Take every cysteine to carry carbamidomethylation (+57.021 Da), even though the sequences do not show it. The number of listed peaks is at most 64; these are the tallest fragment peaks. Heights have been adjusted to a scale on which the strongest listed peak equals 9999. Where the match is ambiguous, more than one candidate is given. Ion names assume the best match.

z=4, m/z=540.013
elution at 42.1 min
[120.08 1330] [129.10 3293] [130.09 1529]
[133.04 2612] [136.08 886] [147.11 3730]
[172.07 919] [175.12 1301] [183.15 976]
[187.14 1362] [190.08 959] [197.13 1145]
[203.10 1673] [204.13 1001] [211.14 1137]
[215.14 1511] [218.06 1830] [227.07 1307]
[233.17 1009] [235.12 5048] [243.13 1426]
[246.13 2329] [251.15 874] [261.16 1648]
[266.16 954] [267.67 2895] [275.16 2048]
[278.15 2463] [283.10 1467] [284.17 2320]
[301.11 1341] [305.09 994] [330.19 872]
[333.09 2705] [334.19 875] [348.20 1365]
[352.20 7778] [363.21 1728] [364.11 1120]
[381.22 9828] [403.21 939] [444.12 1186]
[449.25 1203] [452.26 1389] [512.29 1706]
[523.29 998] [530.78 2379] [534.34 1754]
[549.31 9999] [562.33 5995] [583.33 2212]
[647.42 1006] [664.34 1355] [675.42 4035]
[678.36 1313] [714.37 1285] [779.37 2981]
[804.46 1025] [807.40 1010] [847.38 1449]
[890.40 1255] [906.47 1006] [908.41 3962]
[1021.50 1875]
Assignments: y1-H2O at 129.10, y1-NH3 at 130.09, imm. C(cam) at 133.04, y1 at 147.11, int(PL-CO) at 183.15, a2 at 187.14, b2-H2O at 197.13, int(PL) at 211.14, b2 at 215.14, int(GC) at 218.06, int(HP) at 235.12, int(LE) at 243.13, int(LH) at 251.15, y2-H2O at 266.16, y5^2 at 275.16, y2 at 284.17, int(DGC) at 333.09, b3-H2O at 334.19, int(LHP) at 348.20, b3 at 352.20, y3-H2O at 363.21, y3 at 381.22, int(PAPH) at 403.21, b4 at 449.25, y4 at 452.26, a5 at 534.34, y5 at 549.31, b5 at 562.33, a6 at 647.42, y6 at 664.34, b6 at 675.42, y7 at 779.37, b7 at 804.46, y8-H2O at 890.40, y8 at 908.41, y9 at 1021.50
Sequences that fit: {"TLHPLLEDGCIEDDPAPHK": "confident"}
Modified residues: only the fixed ones
Matched intensity: 70%
Cleavages seen: 15 of 18
Protein: E3 ubiquitin-protein ligase RNF213 (RNF213, Q63HN8)
Protein's organism: Homo sapiens
Residues whose order the peaks leave open: T1-L2, D8-C10

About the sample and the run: Sample organism: Homo sapiens. Experimental condition: clinical group: histologically normal; time: adult; material: CD4+ T cells; extract: basic reversed-phase peptide fractionation; method: basic reversed-phase fractionation, LTQ Orbitrap Elite; fraction: 15. Proteins were cut into peptides with trypsin. Ions fragmented via HCD.